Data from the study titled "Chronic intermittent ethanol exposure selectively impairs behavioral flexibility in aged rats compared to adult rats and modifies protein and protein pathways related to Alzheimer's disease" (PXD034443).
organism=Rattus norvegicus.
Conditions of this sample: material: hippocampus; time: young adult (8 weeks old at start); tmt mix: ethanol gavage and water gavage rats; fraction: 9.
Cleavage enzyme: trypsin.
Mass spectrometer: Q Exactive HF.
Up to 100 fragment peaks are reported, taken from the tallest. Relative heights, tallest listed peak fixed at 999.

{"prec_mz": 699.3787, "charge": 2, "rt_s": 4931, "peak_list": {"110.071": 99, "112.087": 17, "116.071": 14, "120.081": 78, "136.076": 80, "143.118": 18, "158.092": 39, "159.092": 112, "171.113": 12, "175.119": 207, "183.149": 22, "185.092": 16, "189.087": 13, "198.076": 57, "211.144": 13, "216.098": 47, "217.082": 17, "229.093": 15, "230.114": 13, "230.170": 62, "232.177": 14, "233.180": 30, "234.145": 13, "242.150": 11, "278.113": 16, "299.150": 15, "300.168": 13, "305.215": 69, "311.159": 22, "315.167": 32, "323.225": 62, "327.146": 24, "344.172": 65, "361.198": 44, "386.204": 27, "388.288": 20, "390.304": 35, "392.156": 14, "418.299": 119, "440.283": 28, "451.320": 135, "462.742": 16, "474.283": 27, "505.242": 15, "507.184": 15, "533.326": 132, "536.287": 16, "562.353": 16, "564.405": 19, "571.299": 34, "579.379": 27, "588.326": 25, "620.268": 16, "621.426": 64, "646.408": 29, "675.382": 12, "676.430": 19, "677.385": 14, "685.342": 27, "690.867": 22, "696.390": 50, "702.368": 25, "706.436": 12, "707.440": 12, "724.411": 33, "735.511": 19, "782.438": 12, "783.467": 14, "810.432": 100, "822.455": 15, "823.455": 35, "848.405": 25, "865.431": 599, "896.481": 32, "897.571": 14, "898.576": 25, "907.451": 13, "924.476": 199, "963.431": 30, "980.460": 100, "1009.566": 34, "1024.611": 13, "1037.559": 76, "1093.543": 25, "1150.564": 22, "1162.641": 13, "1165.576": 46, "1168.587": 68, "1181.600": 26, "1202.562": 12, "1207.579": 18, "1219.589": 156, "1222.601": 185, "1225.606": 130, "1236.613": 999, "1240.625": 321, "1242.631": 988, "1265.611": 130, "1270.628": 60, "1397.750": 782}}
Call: [TMTpro]-LDYNNLWR
Chance of being right: 0.99
Theoretical neutral mass: 1396.7424 Da | Intensity explained: 41% | Cleavages seen: 7 of 7 | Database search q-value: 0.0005 | Observed mass: 1396.743 Da | Specificity: one end was not made by the enzyme | Residues whose order the peaks leave open: none
Assignments:
175.12	y1+
361.20	y2+
474.28	y3+
588.33	y4+
702.37	y5+
865.43	y6+
980.46	y7+
418.30	b1+
533.33	b2+
696.39	b3+
810.43	b4+
924.48	b5+
1037.56	b6+
158.09	y1-NH3+
344.17	y2-NH3+
571.30	y4-NH3+
685.34	y5-NH3+
848.41	y6-NH3+
963.43	y7-NH3+
907.45	b5-NH3+
390.30	a1+
782.44	a4+
896.48	a5+
1009.57	a6+
690.87	p-NH3++
1397.75	p+
392.16	int. YNN
505.24	int. YNNL
507.18	int. DYNN
112.09	Imm-R-NH3
136.08	Imm-Y
159.09	Imm-W
305.22	tag ion